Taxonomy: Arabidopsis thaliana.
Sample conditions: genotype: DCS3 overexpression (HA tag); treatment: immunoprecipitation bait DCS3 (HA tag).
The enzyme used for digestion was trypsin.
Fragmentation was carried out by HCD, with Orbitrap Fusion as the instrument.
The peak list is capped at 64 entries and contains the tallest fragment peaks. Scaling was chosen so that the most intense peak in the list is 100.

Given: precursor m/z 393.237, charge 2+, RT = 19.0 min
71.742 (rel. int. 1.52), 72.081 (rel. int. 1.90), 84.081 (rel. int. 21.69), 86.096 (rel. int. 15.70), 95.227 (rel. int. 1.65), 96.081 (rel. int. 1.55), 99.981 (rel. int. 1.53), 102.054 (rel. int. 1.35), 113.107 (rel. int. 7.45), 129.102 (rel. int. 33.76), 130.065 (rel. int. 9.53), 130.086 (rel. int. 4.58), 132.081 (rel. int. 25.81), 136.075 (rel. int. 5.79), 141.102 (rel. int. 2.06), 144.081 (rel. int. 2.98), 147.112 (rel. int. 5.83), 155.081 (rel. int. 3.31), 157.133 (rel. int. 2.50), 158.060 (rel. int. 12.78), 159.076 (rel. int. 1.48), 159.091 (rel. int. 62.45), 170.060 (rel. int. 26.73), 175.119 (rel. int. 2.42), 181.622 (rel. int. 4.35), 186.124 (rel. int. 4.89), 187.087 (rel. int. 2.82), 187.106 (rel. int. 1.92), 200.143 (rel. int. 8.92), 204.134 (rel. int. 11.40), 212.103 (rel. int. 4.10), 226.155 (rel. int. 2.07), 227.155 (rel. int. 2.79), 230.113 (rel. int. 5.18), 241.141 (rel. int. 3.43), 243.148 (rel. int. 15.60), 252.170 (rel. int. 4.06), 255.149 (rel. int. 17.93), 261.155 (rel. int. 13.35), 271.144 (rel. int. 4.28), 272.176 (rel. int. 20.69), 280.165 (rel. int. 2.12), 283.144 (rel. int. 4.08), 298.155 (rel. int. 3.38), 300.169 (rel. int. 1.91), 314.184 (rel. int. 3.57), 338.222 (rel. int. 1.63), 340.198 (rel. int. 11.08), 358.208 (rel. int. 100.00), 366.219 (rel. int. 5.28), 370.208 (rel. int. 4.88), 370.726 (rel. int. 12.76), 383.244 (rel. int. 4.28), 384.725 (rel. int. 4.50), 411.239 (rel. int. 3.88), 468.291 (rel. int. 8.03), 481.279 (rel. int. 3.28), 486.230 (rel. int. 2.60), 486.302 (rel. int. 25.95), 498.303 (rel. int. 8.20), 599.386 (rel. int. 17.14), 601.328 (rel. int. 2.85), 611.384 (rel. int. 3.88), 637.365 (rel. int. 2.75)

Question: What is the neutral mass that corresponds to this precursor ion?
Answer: Multiplying (m/z − 1.00728) by 2 gives a neutral mass of 784.459 Da.

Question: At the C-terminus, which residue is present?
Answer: K (lysine).

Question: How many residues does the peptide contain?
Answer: 7 residues long.

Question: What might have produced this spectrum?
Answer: WLKPGGK (firm, 99%)

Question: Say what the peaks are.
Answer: 147.112 y1; 204.134 y2; 261.155 y3; 358.208 y4; 486.302 y5; 599.386 y6; 300.169 b2; 129.102 y1-H2O; 130.086 y1-NH3; 186.124 y2-H2O; 187.106 y2-NH3; 340.198 y4-H2O; 411.239 b3-NH3; 272.176 a2; 384.725 parent-NH3++; 155.081 internal PG; 212.103 internal PGG; 226.155 internal KP; 84.081 immonium K-NH3; 86.096 immonium L/I; 159.091 immonium W